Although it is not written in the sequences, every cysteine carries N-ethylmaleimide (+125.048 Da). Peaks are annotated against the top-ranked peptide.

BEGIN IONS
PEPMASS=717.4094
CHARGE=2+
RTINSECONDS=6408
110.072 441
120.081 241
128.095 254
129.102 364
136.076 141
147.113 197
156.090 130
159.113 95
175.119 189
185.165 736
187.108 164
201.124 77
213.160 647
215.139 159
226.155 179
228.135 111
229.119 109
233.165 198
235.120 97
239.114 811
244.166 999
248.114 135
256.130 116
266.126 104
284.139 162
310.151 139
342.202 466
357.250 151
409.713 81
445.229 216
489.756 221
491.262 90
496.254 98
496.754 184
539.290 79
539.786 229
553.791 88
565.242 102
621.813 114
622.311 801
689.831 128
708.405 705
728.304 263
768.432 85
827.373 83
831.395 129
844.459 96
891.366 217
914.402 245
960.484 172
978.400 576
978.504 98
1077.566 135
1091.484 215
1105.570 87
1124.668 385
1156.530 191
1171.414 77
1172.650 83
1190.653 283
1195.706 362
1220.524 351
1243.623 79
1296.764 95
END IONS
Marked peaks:
110.072 → H immonium
129.102 → y1-H2O
147.113 → y1
226.155 → y2-H2O
239.114 → b2
244.166 → y2
256.130 → int APS
310.151 → b3
357.250 → y3
409.713 → b9-H2O(2+)
445.229 → b10-H2O(2+)
489.756 → b11(2+)
539.290 → b12(2+)
708.405 → precursor-H2O(2+)
960.484 → b11-H2O
978.504 → b11
1077.566 → b12
1124.668 → y12
1172.650 → b13-H2O
1190.653 → b13
1195.706 → y13
1296.764 → y14
Peptide call: HTAPSAAISAAVLPK
Assignment confidence: 99%
Could also be: n/a
Calculated mass: 1432.8038 Da
Precursor mass error: +0.3 ppm
Explained intensity: 42%
Cleavages seen: 7 of 14
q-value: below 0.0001
Measured neutral mass: 1432.804 Da
Likely co-fragmented peptide: IVEISYYNM(+15.99)ER/2 at m/z 716.84, with y1 175.119, b2 213.160, b3 342.202, y4 565.242, y5 728.304, y6 891.366, y7 978.400, y8 1091.484, y9 1220.524

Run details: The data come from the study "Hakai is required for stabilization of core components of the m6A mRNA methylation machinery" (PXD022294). Origin (species): Drosophila melanogaster. The sample: strain: S2R+; material: cells; genotype: control knockdown (lacZ dsRNA). The peptides result from digestion with trypsin. Peptides were fragmented with HCD and the spectra were recorded on Q Exactive Plus.